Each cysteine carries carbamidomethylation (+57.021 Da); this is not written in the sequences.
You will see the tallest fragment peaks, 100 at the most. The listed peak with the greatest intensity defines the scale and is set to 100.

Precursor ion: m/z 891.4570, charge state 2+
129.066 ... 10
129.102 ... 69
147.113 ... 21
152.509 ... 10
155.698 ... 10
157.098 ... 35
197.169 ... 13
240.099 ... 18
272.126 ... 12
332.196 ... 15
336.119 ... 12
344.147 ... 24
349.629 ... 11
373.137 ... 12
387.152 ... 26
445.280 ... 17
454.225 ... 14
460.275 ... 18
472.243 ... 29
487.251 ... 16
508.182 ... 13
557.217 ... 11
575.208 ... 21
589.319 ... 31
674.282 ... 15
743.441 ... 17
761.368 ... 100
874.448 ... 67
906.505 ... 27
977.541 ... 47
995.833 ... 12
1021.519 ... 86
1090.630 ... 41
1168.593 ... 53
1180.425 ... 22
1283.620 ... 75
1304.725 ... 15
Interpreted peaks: {"147.113": "y1 +K", "332.196": "y3 +GQ", "445.280": "y4 +I", "743.441": "y7 +LAN", "906.505": "y8 +Y", "977.541": "y9 +A", "1090.630": "y10 +I", "1304.725": "y12 +DV", "129.102": "y1-18", "240.099": "b2-18", "575.208": "b5-18", "674.282": "b6-18", "336.119": "int(GYD)"}
Interpretation: EQGYDVIAYLANIGQK
Probability: 99%
Mods: none | Elemental formula: C80H124N20O26 | Monoisotopic mass: 1780.8996 Da | Matched intensity: 32% | Cleavages seen: 8 of 15 | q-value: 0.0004 | Protein: Argininosuccinate synthase (ASS1, P00966) | Residues: 26-41 | Precursor neutral mass: 1780.899 Da | Order not shown by the fragments: E1-Y4, D5-V6, L10-N12, G14-Q15

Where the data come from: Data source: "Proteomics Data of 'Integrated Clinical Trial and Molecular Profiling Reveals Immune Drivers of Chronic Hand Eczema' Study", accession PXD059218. This one is from Homo sapiens. 4-mm lesional hand skin biopsies (or serum); trypsin digestion; label-free shotgun LC-MS/MS on an Orbitrap Exploris 480. Sample details: material: skin. Enzymatic digestion was performed using trypsin. Which instrument and fragmentation? Orbitrap Exploris 480 and HCD.